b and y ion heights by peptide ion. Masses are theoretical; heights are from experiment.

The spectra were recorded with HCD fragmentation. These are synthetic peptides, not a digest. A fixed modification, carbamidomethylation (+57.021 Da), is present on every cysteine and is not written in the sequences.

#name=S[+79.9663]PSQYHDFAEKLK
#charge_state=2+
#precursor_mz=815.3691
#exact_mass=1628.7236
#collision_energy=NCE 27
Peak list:
x:147.113 | h:5 | label:y1+
x:260.197 | h:12 | label:y2+
x:265.058 | h:2 | label:b2+
x:388.292 | h:8 | label:y3+
x:480.149 | h:2 | label:b4+
x:494.267 | h:1 | label:y8++
x:517.334 | h:3 | label:y4+
x:575.798 | h:2 | label:y9++
x:588.372 | h:4 | label:y5+
x:639.828 | h:15 | label:y10++
x:683.344 | h:55 | label:y11++
x:685.774 | h:1 | label:b11++
x:731.870 | h:100 | label:y12++
x:735.440 | h:11 | label:y6+
x:742.316 | h:8 | label:b12++
x:780.271 | h:3 | label:b6+
x:850.467 | h:10 | label:y7+
x:895.298 | h:3 | label:b7+
x:987.526 | h:17 | label:y8+
x:1042.367 | h:2 | label:b8+
x:1113.404 | h:2 | label:b9+
x:1150.589 | h:16 | label:y9+
x:1242.446 | h:3 | label:b10+
x:1278.648 | h:10 | label:y10+
x:1365.680 | h:2 | label:y11+
x:1370.541 | h:2 | label:b11+
END

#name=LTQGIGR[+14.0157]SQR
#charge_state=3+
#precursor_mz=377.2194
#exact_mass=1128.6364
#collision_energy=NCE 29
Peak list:
x:175.119 | h:11 | label:y1+
x:215.139 | h:9 | label:b2+
x:309.178 | h:10 | label:y5++
x:365.720 | h:6 | label:y6++
x:390.210 | h:8 | label:y3+
x:394.230 | h:52 | label:y7++
x:458.260 | h:94 | label:y8++
x:508.783 | h:100 | label:y9++
END

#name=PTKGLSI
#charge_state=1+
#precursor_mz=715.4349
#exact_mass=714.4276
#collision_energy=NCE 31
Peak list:
x:199.108 | h:37 | label:b2+
x:219.134 | h:10 | label:y2+
x:327.203 | h:100 | label:b3+
x:384.224 | h:59 | label:b4+
x:497.308 | h:87 | label:b5+
x:517.334 | h:97 | label:y5+
x:584.340 | h:67 | label:b6+
x:618.382 | h:26 | label:y6+
END

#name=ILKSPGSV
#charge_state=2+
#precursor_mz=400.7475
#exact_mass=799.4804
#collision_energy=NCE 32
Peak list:
x:118.086 | h:23 | label:y1+
x:205.118 | h:18 | label:y2+
x:227.175 | h:9 | label:b2+
x:262.140 | h:3 | label:y3+
x:355.270 | h:2 | label:b3+
x:359.193 | h:100 | label:y4+
x:442.302 | h:6 | label:b4+
x:446.225 | h:39 | label:y5+
x:574.320 | h:62 | label:y6+
x:596.377 | h:3 | label:b6+
x:683.409 | h:3 | label:b7+
x:687.404 | h:36 | label:y7+
END

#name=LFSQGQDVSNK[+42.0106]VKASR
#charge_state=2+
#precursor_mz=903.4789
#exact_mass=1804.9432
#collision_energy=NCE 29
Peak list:
x:175.119 | h:11 | label:y1+
x:261.160 | h:26 | label:b2+
x:262.151 | h:18 | label:y2+
x:333.188 | h:34 | label:y3+
x:348.192 | h:9 | label:b3+
x:461.283 | h:37 | label:y4+
x:476.250 | h:3 | label:b4+
x:515.804 | h:3 | label:y9++
x:533.272 | h:2 | label:b5+
x:560.352 | h:17 | label:y5+
x:573.317 | h:2 | label:y10++
x:637.347 | h:7 | label:y11++
x:665.857 | h:23 | label:y12++
x:729.887 | h:14 | label:y13++
x:730.457 | h:7 | label:y6+
x:773.403 | h:100 | label:y14++
x:776.357 | h:8 | label:b7+
x:844.500 | h:16 | label:y7+
x:846.937 | h:33 | label:y15++
x:875.426 | h:7 | label:b8+
x:931.532 | h:67 | label:y8+
x:1030.600 | h:39 | label:y9+
x:1145.627 | h:44 | label:y10+
x:1246.606 | h:3 | label:b11+
x:1273.686 | h:15 | label:y11+
x:1330.707 | h:55 | label:y12+
x:1345.675 | h:2 | label:b12+
x:1458.766 | h:7 | label:y13+
x:1545.798 | h:14 | label:y14+
END

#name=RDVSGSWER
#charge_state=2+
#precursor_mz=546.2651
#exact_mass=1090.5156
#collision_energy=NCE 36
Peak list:
x:175.119 | h:100 | label:y1+
x:272.135 | h:23 | label:b2+
x:304.162 | h:5 | label:y2+
x:371.204 | h:4 | label:b3+
x:458.236 | h:4 | label:b4+
x:490.241 | h:4 | label:y3+
x:515.257 | h:11 | label:b5+
x:577.273 | h:3 | label:y4+
x:602.289 | h:41 | label:b6+
x:634.294 | h:12 | label:y5+
x:721.326 | h:29 | label:y6+
x:788.369 | h:34 | label:b7+
x:820.395 | h:44 | label:y7+
x:917.411 | h:38 | label:b8+
x:935.422 | h:44 | label:y8+
END

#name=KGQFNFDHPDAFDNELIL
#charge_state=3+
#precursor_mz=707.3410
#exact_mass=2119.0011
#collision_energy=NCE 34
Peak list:
x:132.102 | h:22 | label:y1+
x:186.124 | h:3 | label:b2+
x:245.186 | h:40 | label:y2+
x:314.182 | h:4 | label:b3+
x:461.251 | h:2 | label:b4+
x:487.728 | h:2 | label:b8++
x:575.294 | h:2 | label:b5+
x:593.767 | h:15 | label:b10++
x:629.286 | h:26 | label:b11++
x:702.820 | h:17 | label:b12++
x:722.362 | h:3 | label:b6+
x:760.334 | h:44 | label:b13++
x:817.355 | h:56 | label:b14++
x:837.389 | h:8 | label:b7+
x:881.876 | h:100 | label:b15++
x:938.418 | h:18 | label:b16++
x:974.448 | h:23 | label:b8+
x:1186.528 | h:3 | label:b10+
x:1257.565 | h:2 | label:b11+
END

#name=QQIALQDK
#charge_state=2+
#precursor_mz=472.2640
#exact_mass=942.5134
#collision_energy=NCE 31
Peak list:
x:147.113 | h:21 | label:y1+
x:257.124 | h:11 | label:b2+
x:262.140 | h:42 | label:y2+
x:344.205 | h:3 | label:y6++
x:370.208 | h:1 | label:b3+
x:390.198 | h:28 | label:y3+
x:503.282 | h:48 | label:y4+
x:574.320 | h:100 | label:y5+
x:687.404 | h:58 | label:y6+
x:797.415 | h:2 | label:b7+
x:815.462 | h:4 | label:y7+
END

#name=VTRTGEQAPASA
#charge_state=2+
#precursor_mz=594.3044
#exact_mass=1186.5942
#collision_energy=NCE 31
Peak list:
x:177.087 | h:22 | label:y2+
x:248.124 | h:2 | label:y3+
x:345.177 | h:52 | label:y4+
x:357.224 | h:3 | label:b3+
x:386.701 | h:6 | label:b7++
x:416.214 | h:7 | label:y5+
x:422.220 | h:17 | label:b8++
x:458.272 | h:1 | label:b4+
x:470.746 | h:11 | label:b9++
x:506.265 | h:7 | label:b10++
x:549.781 | h:3 | label:b11++
x:644.336 | h:5 | label:b6+
x:772.395 | h:17 | label:b7+
x:843.432 | h:100 | label:b8+
x:987.485 | h:2 | label:y10+
x:1011.522 | h:21 | label:b10+
END

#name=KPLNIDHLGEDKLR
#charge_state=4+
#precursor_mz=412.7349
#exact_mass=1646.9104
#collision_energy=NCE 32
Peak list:
x:175.119 | h:26 | label:y1+
x:208.653 | h:6 | label:y3++
x:226.155 | h:4 | label:b2+
x:266.166 | h:18 | label:y4++
x:288.203 | h:44 | label:y2+
x:323.182 | h:7 | label:y8+++
x:339.239 | h:2 | label:b3+
x:359.198 | h:13 | label:y6++
x:409.730 | h:4 | label:b7++
x:415.740 | h:14 | label:y7++
x:416.298 | h:33 | label:y3+
x:453.282 | h:6 | label:b4+
x:484.270 | h:40 | label:y8++
x:494.782 | h:3 | label:b9++
x:507.279 | h:16 | label:y13+++
x:531.325 | h:17 | label:y4+
x:541.783 | h:20 | label:y9++
x:559.304 | h:2 | label:b10++
x:566.366 | h:2 | label:b5+
x:598.325 | h:13 | label:y10++
x:616.817 | h:3 | label:b11++
x:655.347 | h:47 | label:y11++
x:660.367 | h:10 | label:y5+
x:681.393 | h:9 | label:b6+
x:711.889 | h:37 | label:y12++
x:717.389 | h:100 | label:y6+
x:818.452 | h:4 | label:b7+
x:830.473 | h:37 | label:y7+
x:967.532 | h:11 | label:y8+
x:1082.559 | h:12 | label:y9+
x:1195.643 | h:2 | label:y10+
END

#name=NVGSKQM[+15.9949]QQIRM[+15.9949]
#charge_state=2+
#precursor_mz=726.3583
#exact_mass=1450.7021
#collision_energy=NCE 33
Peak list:
x:166.053 | h:11 | label:y1+
x:214.119 | h:78 | label:b2+
x:271.140 | h:22 | label:b3+
x:322.154 | h:44 | label:y2+
x:358.172 | h:17 | label:b4+
x:435.238 | h:17 | label:y3+
x:486.267 | h:11 | label:b5+
x:547.776 | h:22 | label:y8++
x:563.297 | h:17 | label:y4+
x:591.292 | h:22 | label:y9++
x:614.326 | h:28 | label:b6+
x:619.803 | h:100 | label:y10++
x:643.835 | h:39 | label:b11++
x:669.337 | h:33 | label:y11++
x:691.356 | h:22 | label:y5+
x:966.450 | h:50 | label:y7+
x:1017.478 | h:17 | label:b9+
x:1094.545 | h:11 | label:y8+
x:1238.598 | h:33 | label:y10+
END

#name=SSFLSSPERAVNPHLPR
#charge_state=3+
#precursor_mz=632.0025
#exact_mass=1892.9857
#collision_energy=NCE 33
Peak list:
x:175.071 | h:4 | label:b2+
x:175.119 | h:5 | label:y1+
x:261.661 | h:2 | label:y4++
x:272.172 | h:4 | label:y2+
x:310.187 | h:5 | label:y5++
x:322.140 | h:8 | label:b3+
x:385.256 | h:3 | label:y3+
x:435.224 | h:2 | label:b4+
x:522.315 | h:1 | label:y4+
x:530.312 | h:3 | label:y9++
x:619.367 | h:8 | label:y5+
x:643.360 | h:21 | label:y11++
x:686.876 | h:29 | label:y12++
x:730.392 | h:100 | label:y13++
x:733.410 | h:5 | label:y6+
x:786.934 | h:51 | label:y14++
x:860.468 | h:21 | label:y15++
x:903.516 | h:2 | label:y8+
x:903.984 | h:1 | label:y16++
x:1275.633 | h:2 | label:b12+
END

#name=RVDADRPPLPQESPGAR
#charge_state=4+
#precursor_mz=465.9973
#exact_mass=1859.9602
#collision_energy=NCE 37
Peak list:
x:175.119 | h:17 | label:y1+
x:200.619 | h:20 | label:y4++
x:244.135 | h:3 | label:y5++
x:246.156 | h:2 | label:y2+
x:256.177 | h:2 | label:b2+
x:303.178 | h:21 | label:y3+
x:357.188 | h:19 | label:b6++
x:371.204 | h:14 | label:b3+
x:400.230 | h:78 | label:y4+
x:405.714 | h:35 | label:b7++
x:421.212 | h:1 | label:y8++
x:442.241 | h:2 | label:b4+
x:454.241 | h:8 | label:b8++
x:487.262 | h:30 | label:y5+
x:510.783 | h:100 | label:b9++
x:557.268 | h:10 | label:b5+
x:559.309 | h:5 | label:b10++
x:616.305 | h:22 | label:y6+
x:623.339 | h:23 | label:b11++
x:687.860 | h:13 | label:b12++
x:713.369 | h:3 | label:b6+
x:744.363 | h:5 | label:y7+
x:841.416 | h:2 | label:y8+
END

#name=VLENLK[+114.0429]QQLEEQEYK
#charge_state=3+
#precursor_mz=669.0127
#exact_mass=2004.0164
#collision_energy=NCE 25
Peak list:
x:147.113 | h:9 | label:y1+
x:213.160 | h:65 | label:b2+
x:310.176 | h:19 | label:y2+
x:342.202 | h:10 | label:b3+
x:406.237 | h:2 | label:b6++
x:439.219 | h:10 | label:y3+
x:456.245 | h:8 | label:b4+
x:469.727 | h:3 | label:y7++
x:470.267 | h:14 | label:b7++
x:533.756 | h:4 | label:y8++
x:534.296 | h:9 | label:b8++
x:567.277 | h:11 | label:y4+
x:569.329 | h:14 | label:b5+
x:590.838 | h:5 | label:b9++
x:597.786 | h:7 | label:y9++
x:655.359 | h:1 | label:b10++
x:696.320 | h:26 | label:y5+
x:718.854 | h:41 | label:y10++
x:775.396 | h:19 | label:y11++
x:811.467 | h:10 | label:b6+
x:825.362 | h:57 | label:y6+
x:832.418 | h:33 | label:y12++
x:848.431 | h:2 | label:b13++
x:896.939 | h:100 | label:y13++
x:938.447 | h:35 | label:y7+
x:953.481 | h:36 | label:y14++
x:1066.505 | h:17 | label:y8+
x:1180.668 | h:1 | label:b9+
x:1194.564 | h:14 | label:y9+
x:1436.702 | h:4 | label:y10+
END